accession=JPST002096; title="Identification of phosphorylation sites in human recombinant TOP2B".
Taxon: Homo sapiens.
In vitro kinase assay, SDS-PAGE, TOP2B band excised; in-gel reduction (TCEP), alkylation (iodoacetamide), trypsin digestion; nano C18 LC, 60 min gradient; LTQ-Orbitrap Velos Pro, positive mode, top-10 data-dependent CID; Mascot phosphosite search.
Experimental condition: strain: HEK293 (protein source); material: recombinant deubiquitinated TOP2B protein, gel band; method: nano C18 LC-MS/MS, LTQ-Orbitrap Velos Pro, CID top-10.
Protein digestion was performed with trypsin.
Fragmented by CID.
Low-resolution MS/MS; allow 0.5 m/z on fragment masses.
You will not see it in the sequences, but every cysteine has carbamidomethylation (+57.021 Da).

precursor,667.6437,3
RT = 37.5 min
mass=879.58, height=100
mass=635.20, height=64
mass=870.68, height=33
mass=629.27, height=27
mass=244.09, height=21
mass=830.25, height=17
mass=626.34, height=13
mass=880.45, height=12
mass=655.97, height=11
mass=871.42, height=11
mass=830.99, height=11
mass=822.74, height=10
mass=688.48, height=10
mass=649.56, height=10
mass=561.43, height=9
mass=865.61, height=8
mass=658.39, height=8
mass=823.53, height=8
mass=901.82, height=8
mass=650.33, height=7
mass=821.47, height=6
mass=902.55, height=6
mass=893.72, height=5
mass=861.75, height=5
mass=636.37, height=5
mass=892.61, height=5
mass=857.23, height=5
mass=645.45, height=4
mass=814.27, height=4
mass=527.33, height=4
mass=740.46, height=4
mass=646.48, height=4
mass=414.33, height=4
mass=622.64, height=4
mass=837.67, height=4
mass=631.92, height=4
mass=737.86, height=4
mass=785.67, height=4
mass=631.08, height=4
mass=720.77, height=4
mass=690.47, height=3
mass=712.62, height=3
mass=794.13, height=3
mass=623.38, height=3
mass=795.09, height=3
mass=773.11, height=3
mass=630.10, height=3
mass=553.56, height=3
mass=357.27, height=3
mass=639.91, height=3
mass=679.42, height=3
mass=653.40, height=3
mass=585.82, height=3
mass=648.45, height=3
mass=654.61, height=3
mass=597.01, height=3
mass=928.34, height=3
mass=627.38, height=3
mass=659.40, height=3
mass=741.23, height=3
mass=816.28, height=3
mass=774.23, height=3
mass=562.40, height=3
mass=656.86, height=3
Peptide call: KVVEAVNS(ph)DSDSEFGIPK
Confidence: 45%
Close rivals: KVVEAVNSDS(ph)DSEFGIPK [35%]; KVVEAVNSDSDS(ph)EFGIPK [15%]
Organism: Homo sapiens
Measured neutral mass: 1999.909 Da
Assigned peaks (first sequence): 244.09 y2; 357.27 y3; 414.33 y4; 561.43 y5; 690.47 y6; 688.48 y12++; 737.86 y13++; 527.33 b5; 626.34 b6; 740.46 b7; 720.77 b13++; 822.74 b15++; 879.58 b16++; 830.25 b16-H3PO4++; 870.68 b16-H2O++; 635.20 precursor-H3PO4+++; 562.40 y5 13C; 627.38 b6 13C